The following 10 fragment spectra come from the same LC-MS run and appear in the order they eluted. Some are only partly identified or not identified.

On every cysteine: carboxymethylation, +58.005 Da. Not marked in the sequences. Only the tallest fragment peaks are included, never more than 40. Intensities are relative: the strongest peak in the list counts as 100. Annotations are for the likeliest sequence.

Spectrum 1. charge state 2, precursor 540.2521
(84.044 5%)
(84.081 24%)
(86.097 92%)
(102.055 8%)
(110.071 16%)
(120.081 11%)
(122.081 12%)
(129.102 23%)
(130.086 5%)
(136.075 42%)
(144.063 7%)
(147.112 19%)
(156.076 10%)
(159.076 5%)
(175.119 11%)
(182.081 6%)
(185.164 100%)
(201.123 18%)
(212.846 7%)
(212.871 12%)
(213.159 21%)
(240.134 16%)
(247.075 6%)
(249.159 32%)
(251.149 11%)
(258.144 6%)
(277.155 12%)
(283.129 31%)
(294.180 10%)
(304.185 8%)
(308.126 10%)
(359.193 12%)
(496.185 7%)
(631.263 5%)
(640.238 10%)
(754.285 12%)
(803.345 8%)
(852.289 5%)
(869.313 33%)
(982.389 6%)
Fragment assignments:
y1 156.076
y6 631.263
y8 803.345
b2 277.155
a2 249.159
immonium L/I 86.097
immonium H 110.071
immonium Y 136.075
Candidate: YLATASTTDH (prob. 0.35); else none of these (prob. 0.65)
Measured neutral mass: 1078.490 Da

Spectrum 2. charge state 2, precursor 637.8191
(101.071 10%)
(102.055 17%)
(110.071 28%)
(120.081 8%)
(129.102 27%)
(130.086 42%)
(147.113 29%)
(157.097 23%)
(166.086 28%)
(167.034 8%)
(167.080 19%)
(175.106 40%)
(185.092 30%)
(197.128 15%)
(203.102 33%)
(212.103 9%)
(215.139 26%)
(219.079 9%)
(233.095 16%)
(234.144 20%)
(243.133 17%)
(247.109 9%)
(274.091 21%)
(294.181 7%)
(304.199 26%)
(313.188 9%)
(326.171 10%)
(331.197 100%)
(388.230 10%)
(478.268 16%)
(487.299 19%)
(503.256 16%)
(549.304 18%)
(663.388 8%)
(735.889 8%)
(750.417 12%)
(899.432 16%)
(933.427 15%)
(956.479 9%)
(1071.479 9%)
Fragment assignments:
y3 388.230
y4 503.256
y8 933.427
b2 243.133
a1 102.055
a2 215.139
Candidate: ELVDDSIN(deam)NVR (prob. 0.60); else none of these (prob. 0.40)
Measured neutral mass: 1273.624 Da

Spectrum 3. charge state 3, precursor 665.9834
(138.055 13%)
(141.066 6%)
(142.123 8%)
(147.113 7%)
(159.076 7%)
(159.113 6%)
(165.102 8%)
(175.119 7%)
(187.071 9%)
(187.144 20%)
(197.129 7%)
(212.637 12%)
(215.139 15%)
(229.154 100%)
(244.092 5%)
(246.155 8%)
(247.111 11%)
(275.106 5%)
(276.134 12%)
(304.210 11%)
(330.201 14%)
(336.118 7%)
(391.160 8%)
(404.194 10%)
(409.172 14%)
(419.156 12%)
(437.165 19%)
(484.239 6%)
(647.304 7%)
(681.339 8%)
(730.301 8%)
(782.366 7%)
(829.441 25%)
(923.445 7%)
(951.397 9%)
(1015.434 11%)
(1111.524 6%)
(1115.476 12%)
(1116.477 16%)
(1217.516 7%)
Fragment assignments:
y1 175.119
y7 681.339
y9 923.445
b2 275.106
a2 247.111
Candidate: LCGVGVEGEAVQNGPAGHSR picked at isotope +1 (prob. 0.60); else none of these (prob. 0.40)
Measured neutral mass: 1994.928 Da (M+1 peak)

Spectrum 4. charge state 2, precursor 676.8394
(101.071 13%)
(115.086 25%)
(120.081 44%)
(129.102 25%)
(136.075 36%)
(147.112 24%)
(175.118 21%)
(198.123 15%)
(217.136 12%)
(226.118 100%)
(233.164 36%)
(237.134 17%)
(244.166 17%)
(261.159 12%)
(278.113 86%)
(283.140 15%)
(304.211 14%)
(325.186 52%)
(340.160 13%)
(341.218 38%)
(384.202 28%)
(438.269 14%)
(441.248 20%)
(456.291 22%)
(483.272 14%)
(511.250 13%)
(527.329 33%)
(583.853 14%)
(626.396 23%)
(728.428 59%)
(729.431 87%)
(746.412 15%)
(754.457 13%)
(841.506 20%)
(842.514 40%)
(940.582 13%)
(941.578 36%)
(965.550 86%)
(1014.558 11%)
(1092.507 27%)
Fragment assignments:
y1 175.118
y8 746.412
y12 1092.507
b2 261.159
a2 233.164
immonium F 120.081
Candidate: FLGGCAGGLTVGSR (prob. 0.45); else none of these (prob. 0.55)
Measured neutral mass: 1351.664 Da

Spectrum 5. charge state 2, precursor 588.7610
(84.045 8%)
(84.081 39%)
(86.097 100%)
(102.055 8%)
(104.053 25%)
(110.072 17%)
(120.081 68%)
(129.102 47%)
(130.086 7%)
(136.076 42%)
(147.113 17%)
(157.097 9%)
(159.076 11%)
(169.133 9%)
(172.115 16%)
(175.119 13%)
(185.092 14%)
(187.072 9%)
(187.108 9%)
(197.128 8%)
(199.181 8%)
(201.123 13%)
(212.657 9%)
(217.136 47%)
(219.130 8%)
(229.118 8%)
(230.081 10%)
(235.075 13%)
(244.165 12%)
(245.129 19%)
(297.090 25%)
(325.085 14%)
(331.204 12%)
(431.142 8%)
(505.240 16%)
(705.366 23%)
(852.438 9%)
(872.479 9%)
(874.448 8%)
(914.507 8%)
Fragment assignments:
y1 175.119
y6 705.366
y7 852.438
b2 325.085
a2 297.090
immonium F 120.081
immonium Y 136.076
Candidate: YCFPNYVGR (prob. 0.75); else none of these (prob. 0.25)
Measured neutral mass: 1175.507 Da

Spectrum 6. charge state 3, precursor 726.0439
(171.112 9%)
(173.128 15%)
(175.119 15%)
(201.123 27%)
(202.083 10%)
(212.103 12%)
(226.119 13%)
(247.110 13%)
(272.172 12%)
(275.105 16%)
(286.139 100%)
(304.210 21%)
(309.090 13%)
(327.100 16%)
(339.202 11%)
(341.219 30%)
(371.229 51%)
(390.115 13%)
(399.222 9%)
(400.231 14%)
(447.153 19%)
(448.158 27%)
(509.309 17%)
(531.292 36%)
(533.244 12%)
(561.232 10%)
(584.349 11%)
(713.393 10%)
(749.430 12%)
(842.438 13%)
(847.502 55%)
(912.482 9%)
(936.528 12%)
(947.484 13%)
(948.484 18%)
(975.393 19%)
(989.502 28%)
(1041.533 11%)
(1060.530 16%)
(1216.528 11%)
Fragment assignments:
y3 341.219
y3^2 171.112
y5 509.309
y8 847.502
b8 975.393
b10 1216.528
Candidate: HYVCQQTGLQIPQLPAPPK (prob. 0.55); else none of these (prob. 0.45)
Measured neutral mass: 2175.110 Da

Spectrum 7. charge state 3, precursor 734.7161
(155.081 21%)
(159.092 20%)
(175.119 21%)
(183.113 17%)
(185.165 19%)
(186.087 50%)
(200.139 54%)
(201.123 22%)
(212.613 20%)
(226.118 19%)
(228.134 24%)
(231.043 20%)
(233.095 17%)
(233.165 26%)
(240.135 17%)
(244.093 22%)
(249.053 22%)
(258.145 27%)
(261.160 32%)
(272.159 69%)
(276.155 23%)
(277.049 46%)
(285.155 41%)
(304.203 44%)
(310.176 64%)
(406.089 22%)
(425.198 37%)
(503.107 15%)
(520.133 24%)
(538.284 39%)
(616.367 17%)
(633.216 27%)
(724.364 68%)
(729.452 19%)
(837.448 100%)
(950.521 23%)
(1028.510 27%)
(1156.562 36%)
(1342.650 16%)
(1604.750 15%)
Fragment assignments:
y2 276.155
y5 616.367
y6 729.452
y9 1156.562
y11 1342.650
y13 1604.750
b2 200.139
y2-H2O 258.145
b2-NH3 183.113
b3-NH3 240.135
Candidate: AKGQVLFDSVCEHLNLLEK picked at isotope +1 (prob. 0.90)
PTMs: only the fixed ones; Cleavages seen: 7 of 18; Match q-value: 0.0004; Measured neutral mass: 2201.126 Da (M+1 peak)

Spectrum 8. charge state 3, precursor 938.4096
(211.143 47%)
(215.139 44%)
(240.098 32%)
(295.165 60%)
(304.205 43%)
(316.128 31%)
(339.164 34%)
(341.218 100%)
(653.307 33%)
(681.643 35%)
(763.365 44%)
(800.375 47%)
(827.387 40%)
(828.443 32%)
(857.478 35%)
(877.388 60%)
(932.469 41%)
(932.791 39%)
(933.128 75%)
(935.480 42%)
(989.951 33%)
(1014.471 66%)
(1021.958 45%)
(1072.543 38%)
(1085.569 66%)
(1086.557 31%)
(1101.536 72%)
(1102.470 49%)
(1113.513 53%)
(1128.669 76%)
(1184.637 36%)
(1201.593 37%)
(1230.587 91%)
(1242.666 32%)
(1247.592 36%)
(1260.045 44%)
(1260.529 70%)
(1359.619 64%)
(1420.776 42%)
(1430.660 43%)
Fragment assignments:
y2 295.165
b7 877.388
b9 1113.513
b14^2 763.365
b15^2 827.387
b19^2 1021.958
b20^2 1102.470
b22^2 1260.045
Candidate: MRECISVHVGQAGVQM(ox)GNACWELY (prob. 0.90)
PTMs: oxidation on M16; Cleavages seen: 7 of 23; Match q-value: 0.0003; Measured neutral mass: 2812.207 Da

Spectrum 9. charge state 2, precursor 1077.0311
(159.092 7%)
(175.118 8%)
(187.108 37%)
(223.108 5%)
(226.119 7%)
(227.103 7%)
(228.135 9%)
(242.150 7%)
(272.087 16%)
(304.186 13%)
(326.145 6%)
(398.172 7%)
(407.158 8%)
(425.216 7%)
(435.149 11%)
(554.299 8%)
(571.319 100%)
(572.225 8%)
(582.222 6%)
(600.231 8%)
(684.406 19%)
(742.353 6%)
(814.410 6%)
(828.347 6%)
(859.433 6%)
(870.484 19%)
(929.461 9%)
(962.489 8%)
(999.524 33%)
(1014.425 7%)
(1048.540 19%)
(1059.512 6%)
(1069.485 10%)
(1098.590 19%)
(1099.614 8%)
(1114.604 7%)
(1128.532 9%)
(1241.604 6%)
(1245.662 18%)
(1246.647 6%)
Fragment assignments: no ion series assigned
Candidate: none found
Measured neutral mass: 2152.048 Da

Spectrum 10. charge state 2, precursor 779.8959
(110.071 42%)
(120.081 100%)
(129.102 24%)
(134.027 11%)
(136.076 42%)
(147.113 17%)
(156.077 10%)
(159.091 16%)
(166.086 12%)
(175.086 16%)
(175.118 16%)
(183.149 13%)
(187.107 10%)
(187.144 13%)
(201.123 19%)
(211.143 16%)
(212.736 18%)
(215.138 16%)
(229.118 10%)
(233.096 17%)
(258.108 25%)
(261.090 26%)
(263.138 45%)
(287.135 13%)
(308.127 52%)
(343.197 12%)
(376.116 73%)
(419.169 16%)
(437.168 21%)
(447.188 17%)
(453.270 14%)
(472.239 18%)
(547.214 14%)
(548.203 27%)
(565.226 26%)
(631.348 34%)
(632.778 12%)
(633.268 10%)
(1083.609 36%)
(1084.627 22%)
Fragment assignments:
y1 147.113
y2 308.127
y5 631.348
y9 1083.609
b2 261.090
b3 376.116
y1-H2O 129.102
a2 233.096
internal-PLLE 453.270
Candidate: MEDVPLLEPLICK picked at isotope +1 (prob. 0.99)
PTMs: only the fixed ones; Cleavages seen: 6 of 12; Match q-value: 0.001; Measured neutral mass: 1557.777 Da (M+1 peak)

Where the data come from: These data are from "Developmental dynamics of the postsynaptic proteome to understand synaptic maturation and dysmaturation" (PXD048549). The study's record names Callithrix jacchus and Mus musculus. The study tracks how the protein composition of the postsynaptic density changes during brain development in mice (2 to 12 weeks) and common marmosets (0 to 24 months) using label-free proteomics of purified postsynaptic density fractions. This dataset holds a single marmoset brain run, so it supports no within-dataset comparison. Sample conditions: health: normal; time: adult; extract: postsynaptic density fraction. The sample was digested using trypsin. Spectra from Q Exactive HF-X, fragmentation method HCD.